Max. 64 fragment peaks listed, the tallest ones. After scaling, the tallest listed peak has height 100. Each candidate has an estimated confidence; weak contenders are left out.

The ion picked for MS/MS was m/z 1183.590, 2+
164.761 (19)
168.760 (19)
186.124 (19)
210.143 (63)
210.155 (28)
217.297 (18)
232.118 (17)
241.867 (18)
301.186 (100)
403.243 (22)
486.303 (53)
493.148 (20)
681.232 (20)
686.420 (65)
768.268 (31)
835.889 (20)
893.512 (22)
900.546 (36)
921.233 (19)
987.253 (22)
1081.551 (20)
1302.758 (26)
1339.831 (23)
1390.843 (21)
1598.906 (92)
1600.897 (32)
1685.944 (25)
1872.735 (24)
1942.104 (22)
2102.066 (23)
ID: YTDN[+0.9840]GESPAQTSTITISIGKPGK (80%) / anything else (20%)
Observed mass: 2365.165 Da
Interpreted peaks: 186.124: y2-H2O, 301.186: y3, 486.303: y5, 681.232: b6, 686.420: y7, 768.268: b7, 900.546: y9, 1302.758: y13, 1598.906: y16, 1685.944: y17, 2102.066: y21

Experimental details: Species of origin: Nitrososphaera viennensis EN76. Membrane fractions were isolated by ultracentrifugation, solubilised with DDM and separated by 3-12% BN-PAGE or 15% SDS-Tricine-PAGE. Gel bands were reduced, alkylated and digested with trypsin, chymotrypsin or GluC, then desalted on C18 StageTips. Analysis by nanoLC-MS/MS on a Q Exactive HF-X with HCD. Recorded for this sample: strain: EN76; material: membrane fraction; medium: freshwater medium with ammonium chloride and pyruvate; setting: continuous bioreactor culture; extract: n-dodecyl-beta-D-maltoside solubilised membrane proteins, gel bands. For digestion, trypsin was used. Charge deconvolution was applied to those fragments whose charge was readable.